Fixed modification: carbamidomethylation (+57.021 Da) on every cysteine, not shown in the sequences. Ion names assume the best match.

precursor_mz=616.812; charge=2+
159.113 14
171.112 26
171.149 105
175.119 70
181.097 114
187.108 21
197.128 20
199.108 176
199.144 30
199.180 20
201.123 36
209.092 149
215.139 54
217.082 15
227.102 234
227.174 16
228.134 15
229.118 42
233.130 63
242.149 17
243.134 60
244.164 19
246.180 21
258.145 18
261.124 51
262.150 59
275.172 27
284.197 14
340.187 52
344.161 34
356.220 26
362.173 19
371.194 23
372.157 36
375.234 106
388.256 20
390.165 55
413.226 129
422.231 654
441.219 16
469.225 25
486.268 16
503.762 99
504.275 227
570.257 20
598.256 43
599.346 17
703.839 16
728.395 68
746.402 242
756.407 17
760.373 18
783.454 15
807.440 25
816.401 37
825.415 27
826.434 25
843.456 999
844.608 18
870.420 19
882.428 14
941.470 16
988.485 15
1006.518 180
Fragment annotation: 843.456 y7+; 422.231 y7++; 746.402 y6+; 227.102 b2+; 504.275 y4+; 1006.518 y8+; 199.108 a2+; 209.092 b2-H2O+; 413.226 y7-H2O++; 375.234 y3+; 503.762 y8++; 175.119 y1+; 728.395 y6-H2O+; 233.130 int PY-CO; 243.134 int EL; 262.150 y2+; 390.165 b3+; 215.139 int EL-CO; 340.187 int PEL; 261.124 int PY; 372.157 b3-H2O+; 201.123 int LS; 356.220 int LEL; 469.225 int PELE; 826.434 y7-NH3+; 362.173 a3+; 599.346 y5-H2O+; 486.268 y4-H2O+
Sequence: EPYPELELSR
Estimated confidence: 99%
Calculated mass: 1231.6085 Da
Explained intensity: 81%
Bond coverage: 7 of 9
Protein: Alanine--tRNA ligase (alaS, O67323)
Species: Aquifex aeolicus

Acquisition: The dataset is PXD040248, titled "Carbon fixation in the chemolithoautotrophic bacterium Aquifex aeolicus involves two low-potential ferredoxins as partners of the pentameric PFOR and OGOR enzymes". Sample origin: Aquifex aeolicus. The sample: strain: VF5; material: cells; medium: SME mineral medium with thiosulfate under H2/CO2; time: late exponential phase; extract: total protein extract (5% SDS), S-Trap digestion. The digestion used trypsin. Run on Q Exactive, fragmented with HCD.